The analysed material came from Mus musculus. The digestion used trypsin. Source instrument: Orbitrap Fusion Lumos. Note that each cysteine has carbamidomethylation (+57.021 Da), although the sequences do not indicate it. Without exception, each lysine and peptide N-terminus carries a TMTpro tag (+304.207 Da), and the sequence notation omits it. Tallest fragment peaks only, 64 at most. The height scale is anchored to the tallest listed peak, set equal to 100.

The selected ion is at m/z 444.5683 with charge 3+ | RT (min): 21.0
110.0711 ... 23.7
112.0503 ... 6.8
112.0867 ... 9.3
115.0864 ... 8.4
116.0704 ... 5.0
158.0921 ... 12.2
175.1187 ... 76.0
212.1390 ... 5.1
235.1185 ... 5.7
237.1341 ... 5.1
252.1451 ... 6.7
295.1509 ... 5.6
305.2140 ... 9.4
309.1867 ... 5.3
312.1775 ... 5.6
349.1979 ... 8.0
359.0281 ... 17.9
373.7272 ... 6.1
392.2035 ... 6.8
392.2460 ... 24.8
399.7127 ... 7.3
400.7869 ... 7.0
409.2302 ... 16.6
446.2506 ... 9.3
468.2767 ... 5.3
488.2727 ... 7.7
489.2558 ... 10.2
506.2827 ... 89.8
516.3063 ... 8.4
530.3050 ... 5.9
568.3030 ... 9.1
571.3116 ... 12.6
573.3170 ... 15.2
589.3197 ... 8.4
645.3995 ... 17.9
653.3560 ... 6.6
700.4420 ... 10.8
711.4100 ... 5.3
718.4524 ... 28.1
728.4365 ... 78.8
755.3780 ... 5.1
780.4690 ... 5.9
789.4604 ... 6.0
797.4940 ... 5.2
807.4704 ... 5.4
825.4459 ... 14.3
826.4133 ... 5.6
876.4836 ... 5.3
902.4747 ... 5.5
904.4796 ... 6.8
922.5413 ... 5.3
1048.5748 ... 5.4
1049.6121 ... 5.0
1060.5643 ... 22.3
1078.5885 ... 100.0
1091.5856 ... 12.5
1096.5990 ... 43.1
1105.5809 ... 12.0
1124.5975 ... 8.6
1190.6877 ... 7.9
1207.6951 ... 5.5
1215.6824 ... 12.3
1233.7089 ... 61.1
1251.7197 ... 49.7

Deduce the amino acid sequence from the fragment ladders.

The precursor at m/z 444.5683 with charge 3+ has a neutral mass of 1330.683 Da.

The y series goes from the C-terminus, and its starting value is water plus a proton (19.018):
y1 175.1187: +156.1009 = R
y2 312.1775: +137.0588 = H
y3 409.2302: +97.0527 = P
y4 506.2827: +97.0525 = P
Step from the last y ion to MH+: 825.41 = a gap, not read here

b ladder from the N-terminus, baseline proton = 1.007:
b1 392.2460: +391.2387 = S with the terminal +304.21
b3 645.3995: +253.1535 = maybe P + R; order not shown
b4 826.4133: +181.0138 = T(+79.97)

Partial sequence: S<253.1535>T[Phospho]PPHR.

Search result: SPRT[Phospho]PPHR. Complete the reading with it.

The gap of 253.1535 is PR, calculated 253.154.
Total: 1330.683 Da calculated, 1330.683 Da from the precursor.

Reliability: confident
Identified fragments:
110.0711: Imm-H
112.0867: Imm-R-NH3
158.0921: y1-NH3
175.1187: y1
295.1509: y2-NH3
305.2140: tag ion
312.1775: y2
392.2035: y3-NH3
392.2460: b1
409.2302: y3
488.2727: y4-H2O
489.2558: y4-NH3
506.2827: y4
530.3050: b7-H3PO4^2+
589.3197: y5-H3PO4
645.3995: b3
728.4365: b4-H3PO4
826.4133: b4
922.5413: b6-H3PO4